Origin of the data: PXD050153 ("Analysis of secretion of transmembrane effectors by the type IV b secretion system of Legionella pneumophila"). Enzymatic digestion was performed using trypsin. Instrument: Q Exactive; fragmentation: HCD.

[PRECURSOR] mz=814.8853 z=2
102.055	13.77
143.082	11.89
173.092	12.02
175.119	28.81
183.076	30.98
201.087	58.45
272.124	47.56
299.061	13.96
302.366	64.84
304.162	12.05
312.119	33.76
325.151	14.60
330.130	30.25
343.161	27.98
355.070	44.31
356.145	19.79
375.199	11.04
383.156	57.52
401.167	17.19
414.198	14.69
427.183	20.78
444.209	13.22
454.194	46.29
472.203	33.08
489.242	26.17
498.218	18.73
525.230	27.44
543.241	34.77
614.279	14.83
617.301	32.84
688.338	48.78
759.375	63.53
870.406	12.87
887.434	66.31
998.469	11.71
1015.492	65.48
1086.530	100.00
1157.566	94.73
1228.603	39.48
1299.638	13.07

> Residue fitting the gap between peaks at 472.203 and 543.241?
The gap is 71.038, which matches alanine (A), residue mass 71.037.

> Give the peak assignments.
y10 at 1086.530; y11 at 1157.566; y8 at 887.434; y9 at 1015.492; y7 at 759.375; b2 at 201.087; b4-H2O at 383.156; y6 at 688.338; int AEA at 272.124; b5-H2O at 454.194; y12 at 1228.603; b6 at 543.241; b3-H2O at 312.119; b5 at 472.203; y5 at 617.301; b2-H2O at 183.076; b3 at 330.130; y1 at 175.119; int AEAA at 343.161; b6-H2O at 525.230; y4 at 489.242; b4 at 401.167; b7 at 614.279; a1 at 102.055; a5 at 444.209; y13 at 1299.638; y2 at 304.162; a2 at 173.092; int AA at 143.082; y9-NH3 at 998.469; y3 at 375.199

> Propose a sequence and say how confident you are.
Q(+0.98)AEAAAAQQAAQNAER
Reliability: confident
Alternative assignments: none found

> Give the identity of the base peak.
m/z: 1086.530 | Ion: y10 | Description: the last 10 residues (AQQAAQNAER), charge 1+

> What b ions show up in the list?
b2, b3, b4, b5, b6 and b7.

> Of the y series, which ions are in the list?
y1, y2, y3, y4, y5, y6, y7, y8, y9, y10, y11, y12 and y13.